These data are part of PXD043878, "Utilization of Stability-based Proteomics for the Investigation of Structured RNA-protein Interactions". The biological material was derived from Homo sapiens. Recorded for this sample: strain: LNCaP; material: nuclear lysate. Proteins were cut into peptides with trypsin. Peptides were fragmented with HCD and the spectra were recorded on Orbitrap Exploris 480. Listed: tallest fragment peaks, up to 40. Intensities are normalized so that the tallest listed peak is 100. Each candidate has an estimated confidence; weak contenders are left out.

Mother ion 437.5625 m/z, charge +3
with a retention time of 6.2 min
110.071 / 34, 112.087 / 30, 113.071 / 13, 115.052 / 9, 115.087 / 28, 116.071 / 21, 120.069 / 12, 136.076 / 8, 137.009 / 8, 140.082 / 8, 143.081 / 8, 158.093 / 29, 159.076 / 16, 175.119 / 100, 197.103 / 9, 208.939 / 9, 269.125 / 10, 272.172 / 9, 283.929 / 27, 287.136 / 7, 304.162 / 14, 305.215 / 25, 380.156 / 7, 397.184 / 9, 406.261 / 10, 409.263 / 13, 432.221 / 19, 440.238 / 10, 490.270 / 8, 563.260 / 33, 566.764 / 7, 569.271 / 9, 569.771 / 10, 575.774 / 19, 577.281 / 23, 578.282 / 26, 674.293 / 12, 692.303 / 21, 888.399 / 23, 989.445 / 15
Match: [TMTpro]-TGREMQER (confidence 0.99)
Modified residues: a TMTpro tag on the N-terminus
Elemental formula: C46[13C]7H92N16[15N]2O18S
Backbone bonds with an ion: 6 of 7
Species: Homo sapiens
Neutral mass: 1309.666 Da
Assigned peaks:
110.071 / 34 [?], 112.087 / 30 [Imm-R-NH3], 113.071 / 13 [?], 115.052 / 9 [?], 115.087 / 28 [?], 116.071 / 21 [?], 120.069 / 12 [?], 136.076 / 8 [?], 137.009 / 8 [?], 140.082 / 8 [?], 143.081 / 8 [?], 158.093 / 29 [y1-NH3], 159.076 / 16 [?], 175.119 / 100 [y1], 197.103 / 9 [?], 208.939 / 9 [?], 269.125 / 10 [?], 272.172 / 9 [?], 283.929 / 27 [?], 287.136 / 7 [y2-NH3], 304.162 / 14 [y2], 305.215 / 25 [tag ion], 380.156 / 7 [?], 397.184 / 9 [?], 406.261 / 10 [b1], 409.263 / 13 [?], 432.221 / 19 [y3], 440.238 / 10 [b5²⁺], 490.270 / 8 [?], 563.260 / 33 [y4], 566.764 / 7 [?], 569.271 / 9 [?], 569.771 / 10 [?], 575.774 / 19 [?], 577.281 / 23 [?], 578.282 / 26 [?], 674.293 / 12 [y5-H2O], 692.303 / 21 [y5], 888.399 / 23 [y7-NH3], 989.445 / 15 [?]